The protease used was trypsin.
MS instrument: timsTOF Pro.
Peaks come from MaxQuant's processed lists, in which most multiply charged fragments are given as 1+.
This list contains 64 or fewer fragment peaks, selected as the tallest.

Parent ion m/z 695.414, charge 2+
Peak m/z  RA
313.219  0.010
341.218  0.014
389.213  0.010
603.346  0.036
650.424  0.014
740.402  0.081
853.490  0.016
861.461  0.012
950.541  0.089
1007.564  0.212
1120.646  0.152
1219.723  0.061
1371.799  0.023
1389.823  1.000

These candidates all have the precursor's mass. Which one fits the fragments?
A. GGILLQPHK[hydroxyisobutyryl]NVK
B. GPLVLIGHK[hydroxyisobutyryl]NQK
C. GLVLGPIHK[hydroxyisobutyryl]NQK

The answer is C.

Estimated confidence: high
Annotation: 389.213 y3, 603.346 y4, 650.424 b7, 740.402 y5, 853.490 y6, 950.541 y7, 1007.564 y8, 1120.646 y9, 1219.723 y10, 1389.823 precursor